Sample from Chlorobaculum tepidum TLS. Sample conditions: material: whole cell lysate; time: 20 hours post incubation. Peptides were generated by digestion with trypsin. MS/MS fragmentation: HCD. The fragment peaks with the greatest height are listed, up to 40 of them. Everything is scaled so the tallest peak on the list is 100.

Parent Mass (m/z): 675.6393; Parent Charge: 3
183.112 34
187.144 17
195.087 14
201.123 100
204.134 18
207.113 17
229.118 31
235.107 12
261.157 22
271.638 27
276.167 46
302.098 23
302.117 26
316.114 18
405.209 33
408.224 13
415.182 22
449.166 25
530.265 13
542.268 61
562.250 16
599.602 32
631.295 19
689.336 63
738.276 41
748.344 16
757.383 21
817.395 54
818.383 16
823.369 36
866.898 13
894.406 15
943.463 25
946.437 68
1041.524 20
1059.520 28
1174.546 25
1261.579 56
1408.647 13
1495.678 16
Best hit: EVPGM[Oxidation]SFSDIEQFHETR
Match confidence: almost certain
Modified residues: oxidation on M5
Molecular formula: C87H129N23O31S
Theoretical neutral mass: 2023.8946 Da
Mass error: +0.7 ppm
Cleavages seen: 12 of 16
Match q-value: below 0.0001
Protein match: Peptidase, M16 family (CT1548, Q8KC77)
Residues: 900-916
Taxon: Chlorobaculum tepidum
Residues whose order the peaks leave open: E1-V2, P3-M5, T16-R17
Explained peaks:
| m/z | ion |
|---|---|
| 201.123 | a2 |
| 207.113 | internal SF-28 |
| 229.118 | b2 |
| 235.107 | internal SF |
| 271.638 | y4^2+ |
| 276.167 | y2 |
| 302.117 | internal PGM[Oxidation] |
| 405.209 | y3 |
| 530.265 | y8^2+ |
| 542.268 | y4 |
| 599.602 | y15^3+ |
| 631.295 | y10^2+ |
| 689.336 | y5 |
| 748.344 | y12^2+ |
| 817.395 | y6 |
| 946.437 | y7 |
| 1059.520 | y8 |
| 1174.546 | y9 |
| 1261.579 | y10 |
| 1408.647 | y11 |
| 1495.678 | y12 |